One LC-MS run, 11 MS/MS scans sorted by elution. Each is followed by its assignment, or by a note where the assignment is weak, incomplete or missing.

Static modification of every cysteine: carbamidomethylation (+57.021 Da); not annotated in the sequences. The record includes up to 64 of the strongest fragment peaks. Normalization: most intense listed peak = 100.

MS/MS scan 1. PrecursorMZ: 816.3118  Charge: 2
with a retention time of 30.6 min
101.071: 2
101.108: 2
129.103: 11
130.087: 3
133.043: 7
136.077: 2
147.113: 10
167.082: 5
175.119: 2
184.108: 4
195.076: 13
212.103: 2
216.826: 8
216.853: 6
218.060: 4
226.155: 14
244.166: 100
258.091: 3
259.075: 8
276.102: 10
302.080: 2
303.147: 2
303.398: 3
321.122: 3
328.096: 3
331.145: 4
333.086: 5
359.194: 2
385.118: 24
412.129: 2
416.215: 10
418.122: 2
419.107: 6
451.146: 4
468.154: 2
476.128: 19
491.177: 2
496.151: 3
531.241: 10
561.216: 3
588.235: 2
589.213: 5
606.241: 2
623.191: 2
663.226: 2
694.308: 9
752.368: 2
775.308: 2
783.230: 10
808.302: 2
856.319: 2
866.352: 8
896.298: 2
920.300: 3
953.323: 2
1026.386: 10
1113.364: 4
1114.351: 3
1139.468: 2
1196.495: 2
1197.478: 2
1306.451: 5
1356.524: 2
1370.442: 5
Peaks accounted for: 147.113 y1; 244.166 y2; 359.194 y3; 416.215 y4; 531.241 y5; 694.308 y6; 866.352 y8; 1026.386 y9; 1139.468 y10; 1196.495 y11; 1356.524 y12; 276.102 b2; 606.241 b5; 129.103 y1-H2O; 130.087 y1-NH3; 226.155 y2-H2O; 212.103 b2-CH4SO; 258.091 b2-H2O; 259.075 b2-NH3; 418.122 b3-H2O; 419.107 b3-NH3; 476.128 b4-NH3; 588.235 b5-H2O; 589.213 b5-NH3; 920.300 b8-H2O; 1370.442 b12-H2O; 101.071 a1; 218.060 int. CG; 331.145 int. CGL; 333.086 int. CGD; 451.146 int. GDYN[Deamidated]; 491.177 int. CGLC; 496.151 int. CGDY; 101.108 imm K; 133.043 imm C(cam); 136.077 imm Y
Likeliest peptide: QM[Oxidation]CGLCGDYN[Deamidated]GDPK
Reliability: confident
Matched intensity: 71%; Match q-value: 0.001; Observed mass: 1630.609 Da

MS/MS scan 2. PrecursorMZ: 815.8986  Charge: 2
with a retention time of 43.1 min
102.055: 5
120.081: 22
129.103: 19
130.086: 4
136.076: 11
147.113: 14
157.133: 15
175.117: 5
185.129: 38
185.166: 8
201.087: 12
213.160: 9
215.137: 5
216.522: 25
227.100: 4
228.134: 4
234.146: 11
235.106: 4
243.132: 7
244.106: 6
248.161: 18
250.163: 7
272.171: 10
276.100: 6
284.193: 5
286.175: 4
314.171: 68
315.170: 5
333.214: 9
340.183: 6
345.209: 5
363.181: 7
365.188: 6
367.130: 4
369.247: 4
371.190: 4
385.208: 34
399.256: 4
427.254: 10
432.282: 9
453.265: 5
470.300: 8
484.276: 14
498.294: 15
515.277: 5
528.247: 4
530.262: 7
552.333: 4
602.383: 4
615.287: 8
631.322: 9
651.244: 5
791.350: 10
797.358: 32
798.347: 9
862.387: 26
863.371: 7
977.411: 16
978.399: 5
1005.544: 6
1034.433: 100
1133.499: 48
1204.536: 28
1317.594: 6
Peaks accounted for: 147.113 y1; 234.146 y2; 333.214 y3; 432.282 y4; 602.383 y6; 1005.544 y10; 129.103 y1-H2O; 130.086 y1-NH3; 120.081 imm F
Likeliest peptide: ADFSGM[Oxidation]SSTQGLVVSK at M+1
Reliability: leaning
Observed mass: 1629.783 Da (M+1 peak)

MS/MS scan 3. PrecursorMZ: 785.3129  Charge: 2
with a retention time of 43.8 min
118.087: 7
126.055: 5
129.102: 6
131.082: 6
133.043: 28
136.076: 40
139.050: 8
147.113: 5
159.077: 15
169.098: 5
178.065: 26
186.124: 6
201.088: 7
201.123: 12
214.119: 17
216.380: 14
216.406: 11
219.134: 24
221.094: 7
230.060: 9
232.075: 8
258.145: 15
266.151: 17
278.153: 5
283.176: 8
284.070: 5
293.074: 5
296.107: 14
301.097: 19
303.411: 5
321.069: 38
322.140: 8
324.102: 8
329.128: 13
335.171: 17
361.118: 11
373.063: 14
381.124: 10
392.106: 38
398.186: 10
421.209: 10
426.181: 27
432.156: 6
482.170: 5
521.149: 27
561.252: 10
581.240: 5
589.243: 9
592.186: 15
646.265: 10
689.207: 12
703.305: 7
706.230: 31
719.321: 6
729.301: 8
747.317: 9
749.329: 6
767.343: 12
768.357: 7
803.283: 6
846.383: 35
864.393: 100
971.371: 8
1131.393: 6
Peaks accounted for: 118.087 y1; 219.134 y2; 767.343 y7; 864.393 y8; 321.069 b2; 392.106 b3; 521.149 b4; 592.186 b5; 706.230 b6; 803.283 b7; 971.371 b9; 1131.393 b10; 201.123 y2-H2O; 258.145 y3-H2O; 421.209 y4-H2O; 581.240 y5-H2O; 749.329 y7-H2O; 846.383 y8-H2O; 689.207 b6-NH3; 133.043 a1; 293.074 a2; 131.082 int. GT-CO; 159.077 int. GT; 169.098 int. PA; 201.088 int. AE; 221.094 int. YG; 232.075 int. CA; 266.151 int. PPA; 296.107 int. CY-CO; 322.140 int. YGT; 324.102 int. CY; 329.128 int. PAC; 361.118 int. CAE; 381.124 int. CYG; 426.181 int. PPAC; 432.156 int. CAEA; 482.170 int. CYGT; 589.243 int. PPACY; 646.265 int. PPACYG; 136.076 imm Y
Likeliest peptide: CCAEANPPACYGTV
Reliability: confident
Matched intensity: 74%; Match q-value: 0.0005; Observed mass: 1568.611 Da

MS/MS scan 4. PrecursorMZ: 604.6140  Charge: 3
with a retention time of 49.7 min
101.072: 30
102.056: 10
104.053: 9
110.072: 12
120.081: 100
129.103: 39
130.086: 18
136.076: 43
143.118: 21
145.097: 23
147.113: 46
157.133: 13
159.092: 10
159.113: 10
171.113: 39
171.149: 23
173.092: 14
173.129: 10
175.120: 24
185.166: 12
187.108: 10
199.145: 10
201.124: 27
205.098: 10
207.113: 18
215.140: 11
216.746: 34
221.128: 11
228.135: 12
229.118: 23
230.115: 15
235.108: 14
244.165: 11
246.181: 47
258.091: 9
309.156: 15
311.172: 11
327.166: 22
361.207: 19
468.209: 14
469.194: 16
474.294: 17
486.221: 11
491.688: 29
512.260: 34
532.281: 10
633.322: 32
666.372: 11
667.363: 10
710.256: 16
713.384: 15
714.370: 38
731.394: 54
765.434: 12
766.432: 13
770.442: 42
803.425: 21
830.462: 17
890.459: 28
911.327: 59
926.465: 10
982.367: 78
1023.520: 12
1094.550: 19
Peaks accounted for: 147.113 y1; 246.181 y2; 361.207 y3; 474.294 y4; 731.394 y6; 830.462 y7; 710.256 b6; 911.327 b8; 982.367 b9; 491.688 b9++; 129.103 y1-H2O; 130.086 y1-NH3; 713.384 y6-H2O; 714.370 y6-NH3; 486.221 int. QELD; 101.072 imm Q; 102.056 imm E; 110.072 imm H
Likeliest peptide: CSVQ[Ammonia-loss]HDSNAVQELDVK
Reliability: tentative
Not ruled out: CSVQHDSN[Ammonia-loss]AVQELDVK [doubtful]
Observed mass: 1810.820 Da

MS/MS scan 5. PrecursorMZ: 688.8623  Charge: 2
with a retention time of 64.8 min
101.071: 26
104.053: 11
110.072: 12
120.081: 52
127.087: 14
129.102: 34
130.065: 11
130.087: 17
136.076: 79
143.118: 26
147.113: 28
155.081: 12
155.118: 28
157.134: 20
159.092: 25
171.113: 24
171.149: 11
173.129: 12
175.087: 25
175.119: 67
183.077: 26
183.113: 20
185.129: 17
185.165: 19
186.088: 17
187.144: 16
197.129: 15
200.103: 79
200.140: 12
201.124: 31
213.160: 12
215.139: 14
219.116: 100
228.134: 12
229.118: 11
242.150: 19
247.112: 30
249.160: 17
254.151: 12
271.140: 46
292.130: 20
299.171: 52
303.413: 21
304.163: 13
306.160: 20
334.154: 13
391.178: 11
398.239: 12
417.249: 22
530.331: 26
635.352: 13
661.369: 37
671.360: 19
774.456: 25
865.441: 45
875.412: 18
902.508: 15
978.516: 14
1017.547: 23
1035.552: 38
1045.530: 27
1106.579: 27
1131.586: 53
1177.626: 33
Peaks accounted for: 175.119 y1; 304.163 y2; 417.249 y3; 530.331 y4; 661.369 y5; 774.456 y6; 902.508 y7; 1017.547 y8; 1131.586 y9; 101.071 imm Q; 104.053 imm M
Likeliest peptide: MLNDQLMLLER at M+1
Reliability: confident
Matched intensity: 19%; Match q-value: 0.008; Observed mass: 1375.710 Da (M+1 peak)

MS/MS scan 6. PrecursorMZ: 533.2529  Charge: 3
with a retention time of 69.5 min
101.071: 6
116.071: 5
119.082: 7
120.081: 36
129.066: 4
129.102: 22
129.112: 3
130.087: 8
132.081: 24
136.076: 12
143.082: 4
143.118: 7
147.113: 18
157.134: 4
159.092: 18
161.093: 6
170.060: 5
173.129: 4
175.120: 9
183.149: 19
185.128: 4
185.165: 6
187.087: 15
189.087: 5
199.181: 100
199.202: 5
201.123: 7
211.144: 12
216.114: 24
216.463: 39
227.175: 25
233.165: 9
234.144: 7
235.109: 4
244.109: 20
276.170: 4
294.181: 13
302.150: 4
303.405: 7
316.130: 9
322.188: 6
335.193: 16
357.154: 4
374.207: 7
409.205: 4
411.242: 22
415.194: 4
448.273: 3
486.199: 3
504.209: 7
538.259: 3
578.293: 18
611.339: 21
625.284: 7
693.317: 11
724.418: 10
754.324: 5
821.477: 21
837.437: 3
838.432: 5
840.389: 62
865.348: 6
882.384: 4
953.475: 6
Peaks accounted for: 147.113 y1; 294.181 y2; 409.205 y3; 625.284 y5; 754.324 y6; 882.384 y7; 189.087 b2; 504.209 b4; 129.102 y1-H2O; 130.087 y1-NH3; 276.170 y2-H2O; 357.154 b3-H2O; 486.199 b4-H2O; 161.093 a2; 101.071 imm Q; 120.081 imm F; 159.092 imm W
Likeliest peptide: STWEVIQESEDFK
Reliability: confident
Matched intensity: 21%; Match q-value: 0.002; Observed mass: 1596.737 Da

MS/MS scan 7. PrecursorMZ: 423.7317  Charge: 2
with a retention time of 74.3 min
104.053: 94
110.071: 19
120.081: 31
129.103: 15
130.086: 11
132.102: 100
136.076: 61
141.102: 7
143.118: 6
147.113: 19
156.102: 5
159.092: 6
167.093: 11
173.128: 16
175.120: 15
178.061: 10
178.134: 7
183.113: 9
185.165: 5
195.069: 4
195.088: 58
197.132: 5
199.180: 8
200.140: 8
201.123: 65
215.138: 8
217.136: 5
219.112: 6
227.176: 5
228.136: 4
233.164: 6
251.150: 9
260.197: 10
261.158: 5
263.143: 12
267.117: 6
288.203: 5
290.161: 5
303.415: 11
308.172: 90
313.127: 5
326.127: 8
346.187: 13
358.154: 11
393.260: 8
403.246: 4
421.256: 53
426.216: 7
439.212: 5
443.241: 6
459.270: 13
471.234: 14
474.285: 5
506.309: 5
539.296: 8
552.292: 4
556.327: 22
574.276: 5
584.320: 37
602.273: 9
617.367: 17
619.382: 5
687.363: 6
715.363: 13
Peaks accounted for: 132.102 y1; 263.143 y2; 539.296 y4; 195.088 b2; 308.172 b3; 421.256 b4; 584.320 b5; 715.363 b6; 290.161 b3-H2O; 403.246 b4-H2O; 167.093 a2; 393.260 a4; 556.327 a5; 687.363 a6; 199.180 int. LL-CO; 227.176 int. LL; 251.150 int. HL; 104.053 imm M; 110.071 imm H; 136.076 imm Y
Likeliest peptide: GHLLYML
Reliability: fairly confident
Matched intensity: 58%; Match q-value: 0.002; Observed mass: 845.449 Da

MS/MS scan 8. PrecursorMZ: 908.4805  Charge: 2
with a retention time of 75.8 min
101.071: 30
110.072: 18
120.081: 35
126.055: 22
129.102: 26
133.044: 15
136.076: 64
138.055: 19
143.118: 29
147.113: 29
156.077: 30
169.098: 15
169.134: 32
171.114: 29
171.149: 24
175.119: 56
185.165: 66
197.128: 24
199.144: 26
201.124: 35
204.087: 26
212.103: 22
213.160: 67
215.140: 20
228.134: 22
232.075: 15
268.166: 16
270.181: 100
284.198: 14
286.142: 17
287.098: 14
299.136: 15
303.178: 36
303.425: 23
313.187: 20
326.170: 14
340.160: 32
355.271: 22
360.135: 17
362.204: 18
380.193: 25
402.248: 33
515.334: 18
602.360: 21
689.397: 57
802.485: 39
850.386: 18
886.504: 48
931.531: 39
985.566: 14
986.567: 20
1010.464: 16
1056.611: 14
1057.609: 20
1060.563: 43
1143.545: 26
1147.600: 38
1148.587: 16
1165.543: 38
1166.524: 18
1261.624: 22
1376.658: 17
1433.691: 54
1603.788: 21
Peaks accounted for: 175.119 y1; 303.178 y2; 402.248 y3; 515.334 y4; 602.360 y5; 689.397 y6; 802.485 y7; 931.531 y8; 1060.563 y9; 1147.600 y10; 1261.624 y11; 1376.658 y12; 1433.691 y13; 1603.788 y15; 213.160 b2; 270.181 b3; 185.165 a2; 228.134 int. GLG; 284.198 int. LGL; 286.142 int. LGD; 287.098 int. GDN; 101.071 imm Q
Likeliest peptide: VLGLGDNSEELSSLVQR
Reliability: confident
Matched intensity: 45%; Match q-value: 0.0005; Observed mass: 1814.946 Da

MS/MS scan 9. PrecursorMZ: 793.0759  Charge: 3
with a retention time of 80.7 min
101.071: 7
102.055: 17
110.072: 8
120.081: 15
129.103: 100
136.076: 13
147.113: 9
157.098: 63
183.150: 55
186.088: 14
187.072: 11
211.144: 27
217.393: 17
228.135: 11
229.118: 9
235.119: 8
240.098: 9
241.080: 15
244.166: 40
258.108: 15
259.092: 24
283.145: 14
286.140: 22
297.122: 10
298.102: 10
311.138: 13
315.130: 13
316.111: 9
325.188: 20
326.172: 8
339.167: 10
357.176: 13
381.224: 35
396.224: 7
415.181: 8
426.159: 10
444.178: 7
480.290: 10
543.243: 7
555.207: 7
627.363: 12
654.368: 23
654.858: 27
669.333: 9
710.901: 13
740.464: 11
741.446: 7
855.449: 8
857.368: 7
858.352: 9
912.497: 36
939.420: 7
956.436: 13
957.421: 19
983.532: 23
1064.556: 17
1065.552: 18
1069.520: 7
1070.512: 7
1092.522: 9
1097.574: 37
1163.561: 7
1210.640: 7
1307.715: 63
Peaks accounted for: 147.113 y1; 244.166 y2; 381.224 y3; 480.290 y4; 627.363 y5; 912.497 y8; 983.532 y9; 1097.574 y10; 1307.715 y12; 654.368 y12++; 710.901 y13++; 157.098 b2; 286.140 b3; 415.181 b4; 858.352 b8; 957.421 b9; 1070.512 b10; 129.103 a2; 183.150 int. IP-CO; 186.088 int. GQ; 187.072 int. EG; 211.144 int. IP; 228.135 int. IN; 229.118 int. VE; 235.119 int. HP; 240.098 int. QE-H2O; 241.080 int. EE-H2O; 258.108 int. QE; 259.092 int. EE; 297.122 int. EGQ-H2O; 315.130 int. EGQ; 325.188 int. PIN; 357.176 int. AGDL; 396.224 int. PINA; 101.071 imm Q; 102.055 imm E; 110.072 imm H; 120.081 imm F
Likeliest peptide: GVEEGQEQ[Deamidated]VIPINAGDLFVHPK
Reliability: doubtful
Not ruled out: GVEEGQ[Deamidated]EQVIPINAGDLFVHPK [doubtful]; GVEEGQEQVIPINAGDLFVHPK at M+1 [doubtful]
Observed mass: 2376.206 Da

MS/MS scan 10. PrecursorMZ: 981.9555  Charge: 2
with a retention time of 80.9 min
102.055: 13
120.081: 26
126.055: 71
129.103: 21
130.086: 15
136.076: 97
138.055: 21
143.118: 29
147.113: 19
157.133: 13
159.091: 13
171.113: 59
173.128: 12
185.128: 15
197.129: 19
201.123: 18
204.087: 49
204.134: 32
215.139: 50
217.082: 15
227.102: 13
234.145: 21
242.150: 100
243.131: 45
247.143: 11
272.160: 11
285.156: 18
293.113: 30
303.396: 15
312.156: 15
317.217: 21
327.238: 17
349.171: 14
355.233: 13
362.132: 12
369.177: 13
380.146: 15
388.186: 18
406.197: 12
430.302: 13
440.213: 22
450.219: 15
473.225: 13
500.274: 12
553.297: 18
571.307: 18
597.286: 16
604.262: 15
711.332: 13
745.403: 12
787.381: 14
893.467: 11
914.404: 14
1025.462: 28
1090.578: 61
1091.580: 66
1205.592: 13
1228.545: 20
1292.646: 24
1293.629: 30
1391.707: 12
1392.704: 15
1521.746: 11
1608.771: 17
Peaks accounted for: 147.113 y1; 234.145 y2; 349.171 y3; 450.219 y4; 597.286 y5; 914.404 y6; 1228.545 y8; 243.131 b2; 406.197 b3; 129.103 y1-H2O; 130.086 y1-NH3; 388.186 b3-H2O; 604.262 b5-H2O; 102.055 a1; 215.139 a2; 362.132 int. YES-H2O; 380.146 int. YES; 120.081 imm F; 136.076 imm Y; 159.091 imm W
Likeliest peptide: ELYESIWQN[HexNAc]FTDSK
Reliability: leaning
Observed mass: 1961.896 Da

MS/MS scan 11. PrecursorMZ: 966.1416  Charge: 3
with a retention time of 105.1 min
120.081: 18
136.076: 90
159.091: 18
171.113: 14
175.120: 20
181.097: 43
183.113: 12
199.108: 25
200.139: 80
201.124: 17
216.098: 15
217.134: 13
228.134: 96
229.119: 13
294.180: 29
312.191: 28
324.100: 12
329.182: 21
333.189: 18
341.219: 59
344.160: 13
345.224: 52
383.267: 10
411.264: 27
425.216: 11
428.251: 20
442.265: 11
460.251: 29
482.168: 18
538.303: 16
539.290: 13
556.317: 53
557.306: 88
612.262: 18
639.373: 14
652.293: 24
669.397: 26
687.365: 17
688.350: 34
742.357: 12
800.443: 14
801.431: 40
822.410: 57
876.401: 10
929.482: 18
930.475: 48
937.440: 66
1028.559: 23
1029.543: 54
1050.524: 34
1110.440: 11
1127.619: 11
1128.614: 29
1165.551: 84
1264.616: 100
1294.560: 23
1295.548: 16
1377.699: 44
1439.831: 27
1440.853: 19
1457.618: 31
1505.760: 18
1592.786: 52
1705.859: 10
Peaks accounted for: 175.120 y1; 345.224 y3; 460.251 y4; 557.306 y5; 688.350 y6; 801.431 y7; 930.475 y8; 1029.543 y9; 1128.614 y10; 324.100 b2; 482.168 b4; 1110.440 b10; 1294.560 b12; 1457.618 b13; 294.180 int. PTL-H2O; 312.191 int. PTL; 329.182 int. TNI; 411.264 int. PTLV; 639.373 int. PTLVVE; 136.076 imm Y
Likeliest peptide: YCGTPVGCTNIAYPTLVVELMPN[Deamidated]GLR
Reliability: confident
Matched intensity: 35%; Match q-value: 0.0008; Observed mass: 2895.403 Da

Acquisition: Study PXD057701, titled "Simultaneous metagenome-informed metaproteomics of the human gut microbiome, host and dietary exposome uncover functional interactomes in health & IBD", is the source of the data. Species listed for the study: Homo sapiens and Mus musculus. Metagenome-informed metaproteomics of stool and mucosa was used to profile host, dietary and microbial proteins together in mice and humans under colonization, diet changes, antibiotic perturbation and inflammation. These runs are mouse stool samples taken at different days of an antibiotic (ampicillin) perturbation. Proteins were cut into peptides with trypsin. Fragment ions were generated by HCD.